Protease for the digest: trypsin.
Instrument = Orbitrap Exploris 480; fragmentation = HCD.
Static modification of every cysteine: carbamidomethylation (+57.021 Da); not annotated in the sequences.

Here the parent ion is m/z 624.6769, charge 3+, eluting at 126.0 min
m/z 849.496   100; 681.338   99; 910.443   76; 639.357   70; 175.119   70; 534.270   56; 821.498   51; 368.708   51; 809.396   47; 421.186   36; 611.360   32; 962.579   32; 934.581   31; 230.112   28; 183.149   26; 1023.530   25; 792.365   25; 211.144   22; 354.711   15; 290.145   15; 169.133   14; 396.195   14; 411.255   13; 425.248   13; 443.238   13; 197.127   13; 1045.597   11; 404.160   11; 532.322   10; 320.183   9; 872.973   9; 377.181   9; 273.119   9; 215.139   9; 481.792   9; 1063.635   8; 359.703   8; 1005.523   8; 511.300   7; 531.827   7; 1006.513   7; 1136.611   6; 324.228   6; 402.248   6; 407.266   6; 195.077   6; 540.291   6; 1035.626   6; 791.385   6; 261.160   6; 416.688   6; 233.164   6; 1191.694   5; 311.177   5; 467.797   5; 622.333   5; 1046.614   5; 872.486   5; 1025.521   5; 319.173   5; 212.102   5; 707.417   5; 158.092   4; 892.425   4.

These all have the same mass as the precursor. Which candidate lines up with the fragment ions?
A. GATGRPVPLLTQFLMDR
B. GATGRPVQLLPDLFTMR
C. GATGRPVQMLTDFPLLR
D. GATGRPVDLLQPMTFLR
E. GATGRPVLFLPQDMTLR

GATGRPVPLLTQFLMDR (A).

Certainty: confident, 99%
Fragment ions: 158.092 y1-NH3, 169.133 internal-PV-CO, 175.119 y1, 183.149 internal-PL-CO, 197.127 internal-PV, 211.144 internal-PL, 212.102 b3-H2O, 215.139 internal-LT, 230.112 b3, 233.164 internal-FL-CO, 261.160 internal-FL, 273.119 y2-NH3, 290.145 y2, 311.177 b7-H2O++, 320.183 b7++, 324.228 internal-PLL, 359.703 b8-H2O++, 368.708 b8++, 377.181 internal-TQF, 396.195 y6-H2O++, 404.160 y3-NH3, 407.266 internal-PVPL, 421.186 y3, 425.248 b9++, 443.238 b5, 481.792 b10++, 532.322 b11++, 534.270 y4, 540.291 b6, 611.360 a7, 622.333 b7-NH3, 639.357 b7, 681.338 y5, 791.385 y6-H2O, 792.365 y6-NH3, 809.396 y6, 821.498 a9, 849.496 b9, 872.486 y15++, 892.425 y7-H2O, 910.443 y7, 934.581 a10, 962.579 b10, 1005.523 y8-H2O, 1006.513 y8-NH3, 1023.530 y8, 1035.626 a11, 1063.635 b11, 1136.611 y9, 1191.694 b12